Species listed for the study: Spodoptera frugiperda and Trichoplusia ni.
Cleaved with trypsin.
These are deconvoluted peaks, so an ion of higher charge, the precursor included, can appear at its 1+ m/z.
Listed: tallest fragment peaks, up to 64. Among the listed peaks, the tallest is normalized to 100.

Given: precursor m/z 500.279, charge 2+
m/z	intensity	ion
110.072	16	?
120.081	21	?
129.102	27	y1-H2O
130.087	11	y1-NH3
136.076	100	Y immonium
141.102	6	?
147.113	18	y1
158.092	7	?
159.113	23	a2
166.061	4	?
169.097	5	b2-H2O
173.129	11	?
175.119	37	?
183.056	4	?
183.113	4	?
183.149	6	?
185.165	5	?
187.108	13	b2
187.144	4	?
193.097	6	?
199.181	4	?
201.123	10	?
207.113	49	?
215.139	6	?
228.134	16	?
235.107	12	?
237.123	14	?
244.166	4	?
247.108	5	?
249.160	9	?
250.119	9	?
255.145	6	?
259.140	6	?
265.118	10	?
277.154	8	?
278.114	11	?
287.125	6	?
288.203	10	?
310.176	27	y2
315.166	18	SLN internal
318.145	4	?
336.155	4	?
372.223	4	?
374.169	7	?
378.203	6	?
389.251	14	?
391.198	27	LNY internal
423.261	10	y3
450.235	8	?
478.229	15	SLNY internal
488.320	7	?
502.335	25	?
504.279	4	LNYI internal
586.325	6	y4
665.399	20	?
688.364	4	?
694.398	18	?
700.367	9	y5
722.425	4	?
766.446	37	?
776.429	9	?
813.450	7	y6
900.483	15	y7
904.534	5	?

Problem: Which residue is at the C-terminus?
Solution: That is lysine (K).

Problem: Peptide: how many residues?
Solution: Length: 8 residues.

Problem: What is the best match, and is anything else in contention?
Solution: {"VSLNYIYK": "99%"}

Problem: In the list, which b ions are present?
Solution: b2.